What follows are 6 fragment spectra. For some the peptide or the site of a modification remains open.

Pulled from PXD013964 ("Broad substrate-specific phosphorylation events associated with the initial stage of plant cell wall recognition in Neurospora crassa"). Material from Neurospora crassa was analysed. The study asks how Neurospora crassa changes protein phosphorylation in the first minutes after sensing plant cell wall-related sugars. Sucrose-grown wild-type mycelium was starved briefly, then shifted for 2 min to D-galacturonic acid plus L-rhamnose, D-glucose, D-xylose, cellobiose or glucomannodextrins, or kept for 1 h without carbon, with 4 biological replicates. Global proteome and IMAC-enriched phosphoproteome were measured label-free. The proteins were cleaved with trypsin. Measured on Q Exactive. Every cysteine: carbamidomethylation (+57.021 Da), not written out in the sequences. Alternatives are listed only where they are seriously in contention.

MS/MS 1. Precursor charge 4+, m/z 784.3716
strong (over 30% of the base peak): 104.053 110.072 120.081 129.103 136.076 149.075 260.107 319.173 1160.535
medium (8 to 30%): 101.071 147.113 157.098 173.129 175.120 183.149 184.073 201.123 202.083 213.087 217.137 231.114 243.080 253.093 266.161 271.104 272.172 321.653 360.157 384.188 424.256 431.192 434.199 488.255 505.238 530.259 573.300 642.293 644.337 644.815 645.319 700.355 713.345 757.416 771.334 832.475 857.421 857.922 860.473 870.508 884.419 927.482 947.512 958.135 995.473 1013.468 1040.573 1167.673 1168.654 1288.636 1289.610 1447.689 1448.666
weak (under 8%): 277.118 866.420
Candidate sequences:
1. MQFEEGERDLVMLQHKFEIEHADGSR as its M+3 isotope [more likely than not, 80%]
2. MQFEEGERDLVMLQ[Deamidated]HKFEIEHADGSR as its M+2 isotope [less likely, 10%]
The extra dalton could be deamidation or an isotope peak.
Peaks accounted for (best match):
104.053,imm. M
110.072,imm. H
319.173,y(3)
1160.535,y(10)
260.107,b(2)
120.081,imm. F
642.293,y(6)
175.120,y(1)
1013.468,y(9)
505.238,y(5)
243.080,b(2)-NH3
771.334,y(7)
266.161,int(HK)
884.419,y(8)
995.473,y(9)-H2O
1288.636,y(11)
101.071,imm. Q
958.135,y(24)+++
321.653,y(6)++
713.345,y(12)++
645.319,y(11)++ iso1
434.199,y(4)
644.815,y(11)++
1289.610,y(22)-H2O++
866.420,y(8)-H2O
277.118,int(FE)

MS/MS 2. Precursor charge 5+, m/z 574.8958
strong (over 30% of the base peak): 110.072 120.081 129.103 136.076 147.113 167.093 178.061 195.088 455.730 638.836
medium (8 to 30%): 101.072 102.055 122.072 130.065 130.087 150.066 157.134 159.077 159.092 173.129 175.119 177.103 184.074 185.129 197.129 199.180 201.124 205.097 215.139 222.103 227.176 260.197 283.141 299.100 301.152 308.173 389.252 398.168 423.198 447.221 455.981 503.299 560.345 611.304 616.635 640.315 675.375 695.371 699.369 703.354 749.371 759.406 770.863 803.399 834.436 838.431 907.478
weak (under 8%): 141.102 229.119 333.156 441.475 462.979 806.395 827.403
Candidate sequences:
1. GHLDGFRVDKDGNIWHALYDGGSVIK as its M+1 isotope [highly likely, 85%]
2. another sequence or form [less likely, 15%]
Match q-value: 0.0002
Peaks accounted for:
195.088,b(2)
110.072,imm. H
136.076,imm. Y
129.103,y(1)-H2O
120.081,imm. F
167.093,a(2)
147.113,y(1)
159.092,imm. W
130.087,y(1)-NH3
201.124,int(LD-CO)
675.375,y(7)
560.345,y(6)
260.197,y(2)
838.431,y(8)
308.173,b(3)
157.134,int(AL-CO)
177.103,int(GF-CO)
640.315,b(17)+++
215.139,y(4)-NH3++
616.635,b(16)+++
301.152,int(KDG)
185.129,int(AL)
423.198,b(4)
205.097,int(GF)
229.119,int(LD)

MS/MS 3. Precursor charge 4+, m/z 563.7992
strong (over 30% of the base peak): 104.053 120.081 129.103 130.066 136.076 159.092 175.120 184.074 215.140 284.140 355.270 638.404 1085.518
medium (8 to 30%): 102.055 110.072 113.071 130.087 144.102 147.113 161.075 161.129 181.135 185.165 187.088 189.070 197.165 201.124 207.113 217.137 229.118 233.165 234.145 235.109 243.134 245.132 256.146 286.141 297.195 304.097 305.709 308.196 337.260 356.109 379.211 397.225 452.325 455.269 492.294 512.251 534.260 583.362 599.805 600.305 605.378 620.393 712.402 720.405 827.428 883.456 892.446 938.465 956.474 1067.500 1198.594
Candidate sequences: unknown

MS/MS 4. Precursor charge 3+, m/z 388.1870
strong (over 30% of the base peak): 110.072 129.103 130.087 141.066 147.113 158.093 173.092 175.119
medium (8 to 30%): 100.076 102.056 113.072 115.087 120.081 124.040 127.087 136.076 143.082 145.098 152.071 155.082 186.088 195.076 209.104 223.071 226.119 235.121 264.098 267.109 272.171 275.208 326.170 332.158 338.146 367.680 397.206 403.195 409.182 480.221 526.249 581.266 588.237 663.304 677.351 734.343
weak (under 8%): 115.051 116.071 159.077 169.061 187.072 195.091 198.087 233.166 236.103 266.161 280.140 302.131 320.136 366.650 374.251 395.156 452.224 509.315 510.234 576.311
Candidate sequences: no reliable match

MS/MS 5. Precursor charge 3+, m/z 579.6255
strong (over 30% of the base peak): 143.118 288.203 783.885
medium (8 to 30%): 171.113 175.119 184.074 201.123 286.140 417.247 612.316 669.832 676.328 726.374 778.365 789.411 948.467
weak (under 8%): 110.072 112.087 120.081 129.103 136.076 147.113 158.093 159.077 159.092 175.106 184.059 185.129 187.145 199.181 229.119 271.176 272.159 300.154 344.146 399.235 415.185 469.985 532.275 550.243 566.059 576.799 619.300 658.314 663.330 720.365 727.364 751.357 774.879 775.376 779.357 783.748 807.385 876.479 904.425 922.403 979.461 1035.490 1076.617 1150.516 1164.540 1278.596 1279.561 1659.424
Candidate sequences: no peptide assigned

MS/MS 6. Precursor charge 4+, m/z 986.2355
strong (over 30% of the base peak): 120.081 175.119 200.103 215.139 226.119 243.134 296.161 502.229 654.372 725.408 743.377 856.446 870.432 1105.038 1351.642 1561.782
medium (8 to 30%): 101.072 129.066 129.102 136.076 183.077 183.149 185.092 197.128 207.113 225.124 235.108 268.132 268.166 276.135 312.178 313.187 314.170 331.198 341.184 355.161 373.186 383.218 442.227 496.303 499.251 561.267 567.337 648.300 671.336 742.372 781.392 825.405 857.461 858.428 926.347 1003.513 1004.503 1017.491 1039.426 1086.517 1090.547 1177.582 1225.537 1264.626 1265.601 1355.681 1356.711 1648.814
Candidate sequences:
1. EIAQPTGDKTAAQFSVSPSTFQSPISSSSFMASALAHR as its M+2 isotope [highly likely, 90%]
2. EIAQPTGDKTAAQ[Deamidated]FSVSPSTFQSPISSSSFMASALAHR as its M+1 isotope [less likely, 5%]
The extra dalton could be deamidation or an isotope peak.
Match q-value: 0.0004
Peaks accounted for (best match):
215.139,a(2)
120.081,imm. F
200.103,int(AQ)
226.119,int(QP)
725.408,y(7)
243.134,b(2)
1561.782,y(15)
296.161,b(3)-H2O
654.372,y(6)
175.119,y(1)
856.446,y(8)
1351.642,y(13)
1105.038,y(21)++
313.187,int(IAQ)
101.072,imm. Q
383.218,y(3)
648.300,int(PSTFQS)
1090.547,y(10)
1648.814,y(16)
312.178,y(2)
1177.582,y(11)
185.092,int(SP)
276.135,int(QF)
1003.513,y(9)
781.392,y(15)++
567.337,y(5)
235.108,int(FS)
561.267,int(PSTFQ)
442.227,b(4)
496.303,y(4)
314.170,b(3)
225.124,b(2)-H2O
207.113,int(FS-CO)
499.251,int(PTGDK)